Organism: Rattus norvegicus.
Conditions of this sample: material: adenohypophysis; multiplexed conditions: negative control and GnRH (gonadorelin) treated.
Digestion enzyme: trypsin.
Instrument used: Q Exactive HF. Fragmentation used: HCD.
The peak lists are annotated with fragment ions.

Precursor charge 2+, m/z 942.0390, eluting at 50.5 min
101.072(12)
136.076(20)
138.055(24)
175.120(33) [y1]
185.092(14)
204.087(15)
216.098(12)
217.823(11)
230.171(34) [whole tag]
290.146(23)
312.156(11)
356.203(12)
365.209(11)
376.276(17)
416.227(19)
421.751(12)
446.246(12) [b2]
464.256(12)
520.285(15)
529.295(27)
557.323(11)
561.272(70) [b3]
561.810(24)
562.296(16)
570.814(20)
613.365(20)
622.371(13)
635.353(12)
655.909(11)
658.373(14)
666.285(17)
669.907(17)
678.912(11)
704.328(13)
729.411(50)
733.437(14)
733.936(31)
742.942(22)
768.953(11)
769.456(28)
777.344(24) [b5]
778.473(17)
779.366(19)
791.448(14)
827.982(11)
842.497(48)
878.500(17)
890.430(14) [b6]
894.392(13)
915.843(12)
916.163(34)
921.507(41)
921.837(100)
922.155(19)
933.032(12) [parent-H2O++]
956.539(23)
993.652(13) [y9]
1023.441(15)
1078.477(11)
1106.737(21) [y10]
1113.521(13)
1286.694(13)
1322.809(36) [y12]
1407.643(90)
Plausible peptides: {"(+229.16)-SEN(+0.98)TDIPTLLIPAIR": "55%", "something else": "45%"}
Measured neutral mass: 1882.063 Da